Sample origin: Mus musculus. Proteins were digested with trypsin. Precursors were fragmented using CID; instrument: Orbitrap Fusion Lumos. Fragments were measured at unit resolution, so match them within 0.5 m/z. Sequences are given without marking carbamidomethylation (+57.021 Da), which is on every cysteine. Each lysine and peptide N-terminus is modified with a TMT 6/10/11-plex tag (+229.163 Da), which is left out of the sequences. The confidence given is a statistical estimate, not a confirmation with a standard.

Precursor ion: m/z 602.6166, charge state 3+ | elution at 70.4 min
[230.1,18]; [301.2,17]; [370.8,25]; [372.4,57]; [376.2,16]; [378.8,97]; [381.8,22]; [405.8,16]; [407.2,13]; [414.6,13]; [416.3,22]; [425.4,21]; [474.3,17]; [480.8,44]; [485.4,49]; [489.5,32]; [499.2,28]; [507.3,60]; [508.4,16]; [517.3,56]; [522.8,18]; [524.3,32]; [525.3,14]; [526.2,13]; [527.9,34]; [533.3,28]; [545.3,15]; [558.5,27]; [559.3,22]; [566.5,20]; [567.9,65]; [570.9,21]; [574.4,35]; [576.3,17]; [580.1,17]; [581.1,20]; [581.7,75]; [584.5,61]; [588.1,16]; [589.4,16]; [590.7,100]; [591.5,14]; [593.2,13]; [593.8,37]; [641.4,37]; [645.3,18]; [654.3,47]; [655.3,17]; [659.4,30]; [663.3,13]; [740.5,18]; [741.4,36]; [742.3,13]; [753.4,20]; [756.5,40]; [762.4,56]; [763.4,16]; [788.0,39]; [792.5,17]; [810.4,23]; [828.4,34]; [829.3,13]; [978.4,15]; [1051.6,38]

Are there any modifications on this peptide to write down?
Affirmative: oxidation on M12.

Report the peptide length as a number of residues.
Peptide length = 14 residues.

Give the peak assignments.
{"507.3": "y4", "654.3": "y5 +F", "741.4": "y6 +S", "828.4": "y7 +S", "414.6": "y7++", "522.8": "y9++ +SE", "659.4": "y12++ +SSV", "576.3": "b3 +MQS", "663.3": "b4 +S", "762.4": "b5 +V", "978.4": "b7 +SE", "533.3": "b8++ +S", "788.0": "b12++", "810.4": "y7-H2O", "559.3": "b3-NH3", "645.3": "b4-H2O", "480.8": "b7-H2O++", "524.3": "b8-H2O++", "567.9": "b9-H2O++", "641.4": "b10-H2O++", "508.4": "y4 isotope", "655.3": "y5 isotope", "742.3": "y6 isotope", "763.4": "b5 isotope", "829.3": "y7 isotope"}

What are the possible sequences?
MQSSVSESSFQM[+15.9949]GR
ID confidence: confident, 99%

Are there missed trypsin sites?
Zero missed sites.

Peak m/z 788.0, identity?
m/z 788.0: b12++, the first 12 residues (MQSSVSESSFQM), charge 2+.